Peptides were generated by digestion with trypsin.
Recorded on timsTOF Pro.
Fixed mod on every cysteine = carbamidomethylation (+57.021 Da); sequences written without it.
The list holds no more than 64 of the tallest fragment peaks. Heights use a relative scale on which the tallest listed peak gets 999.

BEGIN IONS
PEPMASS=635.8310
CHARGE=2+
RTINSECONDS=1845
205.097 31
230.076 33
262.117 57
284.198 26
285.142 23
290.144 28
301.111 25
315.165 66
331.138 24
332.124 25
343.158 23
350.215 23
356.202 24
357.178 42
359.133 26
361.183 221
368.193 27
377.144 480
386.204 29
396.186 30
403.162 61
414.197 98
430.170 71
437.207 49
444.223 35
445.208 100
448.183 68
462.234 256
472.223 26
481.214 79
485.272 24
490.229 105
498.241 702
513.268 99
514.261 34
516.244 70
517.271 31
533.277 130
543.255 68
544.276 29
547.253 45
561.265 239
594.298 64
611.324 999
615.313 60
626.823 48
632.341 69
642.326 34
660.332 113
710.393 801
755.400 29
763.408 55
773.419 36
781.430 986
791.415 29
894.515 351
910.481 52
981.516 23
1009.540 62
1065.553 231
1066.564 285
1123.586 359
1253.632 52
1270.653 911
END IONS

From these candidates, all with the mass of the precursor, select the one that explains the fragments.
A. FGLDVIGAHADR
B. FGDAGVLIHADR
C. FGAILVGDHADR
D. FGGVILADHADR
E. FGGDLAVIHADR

Result: E, FGGDLAVIHADR.

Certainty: 0.99
Explained peaks: 290.144: y2; 361.183: y3; 498.241: y4; 611.324: y5; 710.393: y6; 781.430: y7; 894.515: y8; 1009.540: y9; 1066.564: y10; 1123.586: y11; 205.097: b2; 262.117: b3; 377.144: b4; 490.229: b5; 561.265: b6; 660.332: b7; 773.419: b8; 910.481: b9; 981.516: b10; 481.214: y4-NH3; 594.298: y5-NH3; 359.133: b4-H2O; 472.223: b5-H2O; 543.255: b6-H2O; 642.326: b7-H2O; 755.400: b8-H2O; 462.234: a5; 632.341: a7; 626.823: prec-H2O(2+); 1270.653: prec; 230.076: GGD internal; 284.198: LAV internal; 343.158: GGDL internal; 357.178: GDLA internal